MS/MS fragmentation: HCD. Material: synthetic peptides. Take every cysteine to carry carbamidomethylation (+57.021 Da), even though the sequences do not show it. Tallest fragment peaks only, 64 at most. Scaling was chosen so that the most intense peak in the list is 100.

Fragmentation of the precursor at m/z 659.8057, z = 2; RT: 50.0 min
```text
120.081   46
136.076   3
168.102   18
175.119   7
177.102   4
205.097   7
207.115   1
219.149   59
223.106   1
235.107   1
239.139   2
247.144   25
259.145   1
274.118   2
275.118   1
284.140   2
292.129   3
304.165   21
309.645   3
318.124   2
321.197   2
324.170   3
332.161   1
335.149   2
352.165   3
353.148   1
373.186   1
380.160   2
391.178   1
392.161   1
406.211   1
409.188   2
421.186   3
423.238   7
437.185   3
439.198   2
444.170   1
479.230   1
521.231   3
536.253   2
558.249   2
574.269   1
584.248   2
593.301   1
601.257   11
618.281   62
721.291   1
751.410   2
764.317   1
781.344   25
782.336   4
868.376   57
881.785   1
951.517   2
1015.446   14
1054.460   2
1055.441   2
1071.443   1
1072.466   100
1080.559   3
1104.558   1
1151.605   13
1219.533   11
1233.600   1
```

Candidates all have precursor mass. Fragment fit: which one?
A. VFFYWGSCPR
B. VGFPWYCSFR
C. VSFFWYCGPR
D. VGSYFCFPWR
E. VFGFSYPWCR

The answer is VFGFSYPWCR, option E. Looking at matched b and y ions, we get 4 for A, 4 for B, 2 for C, 2 for D and 12 for E.

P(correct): 0.99
Fragment matches: {"imm. F": 120.081, "imm. Y": 136.076, "y1": 175.119, "FG-CO internal": 177.102, "FG internal": 205.097, "FS-CO internal": 207.115, "a2": 219.149, "FS internal": 235.107, "b2": 247.144, "GFS-H2O internal": 274.118, "PW internal": 284.140, "GFS internal": 292.129, "b3": 304.165, "y2-NH3": 318.124, "y2": 335.149, "FGF internal": 352.165, "y5++": 391.178, "FGFS internal": 439.198, "PWC internal": 444.170, "y3": 521.231, "y4-NH3": 601.257, "y4": 618.281, "y5-NH3": 764.317, "y5": 781.344, "y6": 868.376, "y7": 1015.446, "y8-H2O": 1054.460, "y8-NH3": 1055.441, "y8": 1072.466, "y9": 1219.533}